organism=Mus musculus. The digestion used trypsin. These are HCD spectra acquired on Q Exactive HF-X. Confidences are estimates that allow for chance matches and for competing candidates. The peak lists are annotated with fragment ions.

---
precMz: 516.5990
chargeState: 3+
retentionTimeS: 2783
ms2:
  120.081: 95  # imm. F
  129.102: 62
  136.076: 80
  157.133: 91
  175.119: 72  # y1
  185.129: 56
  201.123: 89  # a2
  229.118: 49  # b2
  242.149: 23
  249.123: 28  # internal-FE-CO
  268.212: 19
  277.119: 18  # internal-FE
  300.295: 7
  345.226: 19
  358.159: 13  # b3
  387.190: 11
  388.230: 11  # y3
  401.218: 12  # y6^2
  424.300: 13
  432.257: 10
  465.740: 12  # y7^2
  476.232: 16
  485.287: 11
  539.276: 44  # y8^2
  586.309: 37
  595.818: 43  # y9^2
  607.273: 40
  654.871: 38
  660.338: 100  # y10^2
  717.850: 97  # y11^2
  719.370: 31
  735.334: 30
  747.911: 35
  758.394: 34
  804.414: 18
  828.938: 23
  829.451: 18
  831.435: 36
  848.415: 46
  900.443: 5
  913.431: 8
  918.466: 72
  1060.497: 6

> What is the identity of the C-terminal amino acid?
Arginine (R)

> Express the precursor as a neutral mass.
Subtract 1.00728 from the m/z and multiply the result by 3: 1546.775 Da.

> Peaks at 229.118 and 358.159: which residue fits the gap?
With a residue mass of 129.043, glutamate (E) matches the gap of 129.041.

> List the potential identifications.
LDELFEQERNVR
Confidence: confident, 99%
Also possible: none in contention

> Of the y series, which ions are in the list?
y1, y3, y6, y7, y8, y9, y10 and y11.